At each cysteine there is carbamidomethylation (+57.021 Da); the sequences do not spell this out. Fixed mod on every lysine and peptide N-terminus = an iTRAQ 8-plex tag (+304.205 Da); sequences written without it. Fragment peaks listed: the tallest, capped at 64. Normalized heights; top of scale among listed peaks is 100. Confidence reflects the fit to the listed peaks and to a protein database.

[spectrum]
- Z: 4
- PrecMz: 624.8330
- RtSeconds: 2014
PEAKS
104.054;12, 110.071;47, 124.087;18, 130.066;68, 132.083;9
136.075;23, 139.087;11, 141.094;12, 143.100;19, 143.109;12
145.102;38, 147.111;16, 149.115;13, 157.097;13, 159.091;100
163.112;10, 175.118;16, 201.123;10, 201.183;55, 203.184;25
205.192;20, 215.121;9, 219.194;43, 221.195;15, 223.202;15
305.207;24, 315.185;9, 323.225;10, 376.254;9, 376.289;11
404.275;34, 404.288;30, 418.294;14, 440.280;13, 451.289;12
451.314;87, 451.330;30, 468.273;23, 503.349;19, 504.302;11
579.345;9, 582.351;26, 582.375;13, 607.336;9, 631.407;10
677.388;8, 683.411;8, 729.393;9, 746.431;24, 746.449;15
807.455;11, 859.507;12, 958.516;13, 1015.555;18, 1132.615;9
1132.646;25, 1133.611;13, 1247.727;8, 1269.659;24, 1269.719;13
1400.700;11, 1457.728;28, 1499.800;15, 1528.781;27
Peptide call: VVQDLSGEHMGAVWTMK (0.99)
Mods: only the fixed ones; Formula: C96[13C]14H178N28[15N]2O31S2; Precursor mass error: -3.9 ppm; Bond coverage: 13 of 16; Residues whose order the peaks leave open: S6-E8, V13-W14
Assigned peaks:
ion	m/z
y(1)	451.314
y(2)	582.351
y(3)	683.411
b(1)	404.275
b(2)	503.349
b(3)	631.407
b(4)	746.431
b(5)	859.507
b(8)	1132.615
b(9)	1269.659
b(10)	1400.700
b(11)	1457.728
b(12)	1528.781
b(4)-NH3	729.393
a(1)	376.289
imm. M	104.054
imm. H	110.071
imm. W	159.091

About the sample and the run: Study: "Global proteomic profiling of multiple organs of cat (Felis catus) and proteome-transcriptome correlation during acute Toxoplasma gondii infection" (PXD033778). Sample organism: Felis catus. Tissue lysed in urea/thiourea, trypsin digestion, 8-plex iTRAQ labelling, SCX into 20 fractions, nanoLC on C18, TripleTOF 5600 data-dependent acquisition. Protease for the digest: trypsin. Run on TripleTOF 5600.